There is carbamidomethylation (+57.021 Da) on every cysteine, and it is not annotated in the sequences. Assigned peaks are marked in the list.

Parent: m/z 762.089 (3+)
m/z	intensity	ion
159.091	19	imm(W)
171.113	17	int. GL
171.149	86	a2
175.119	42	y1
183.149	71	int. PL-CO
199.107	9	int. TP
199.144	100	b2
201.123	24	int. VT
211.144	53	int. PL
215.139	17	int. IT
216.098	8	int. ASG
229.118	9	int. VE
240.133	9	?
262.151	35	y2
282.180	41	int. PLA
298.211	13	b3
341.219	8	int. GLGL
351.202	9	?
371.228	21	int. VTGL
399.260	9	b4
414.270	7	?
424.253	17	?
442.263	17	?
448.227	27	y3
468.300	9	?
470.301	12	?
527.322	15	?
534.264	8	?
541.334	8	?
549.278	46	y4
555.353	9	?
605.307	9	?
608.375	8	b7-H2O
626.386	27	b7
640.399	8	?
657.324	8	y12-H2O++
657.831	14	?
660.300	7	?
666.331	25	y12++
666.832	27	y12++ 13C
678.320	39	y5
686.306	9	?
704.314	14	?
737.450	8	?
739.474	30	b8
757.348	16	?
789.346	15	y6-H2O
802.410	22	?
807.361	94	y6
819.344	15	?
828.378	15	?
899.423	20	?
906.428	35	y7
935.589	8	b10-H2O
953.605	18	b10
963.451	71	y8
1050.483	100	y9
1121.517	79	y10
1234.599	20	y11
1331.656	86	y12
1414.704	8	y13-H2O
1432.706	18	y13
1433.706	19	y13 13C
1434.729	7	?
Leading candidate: VVVTGLGLITPLASGVEETWSR (prob. 99%)
Modified residues: none; Formula: C103H170N26O32; Calculated mass: 2283.2474 Da; Share of listed intensity explained: 83%; Bonds covered: 18 of 21; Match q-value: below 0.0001; Protein: 3-oxoacyl-[acyl-carrier-protein] synthase 2 (fabF, Q5LR60); Residues: 4-25; Species: Ruegeria pomeroyi; Precursor neutral mass: 2283.245 Da

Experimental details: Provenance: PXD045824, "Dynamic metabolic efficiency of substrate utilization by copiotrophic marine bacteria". The study covers Alteromonas macleodii and Ruegeria pomeroyi DSS-3. Experimental condition: strain: DSS-3; material: cells; medium: acetate. Protein cleavage by trypsin. Analysis was carried out on Orbitrap Fusion.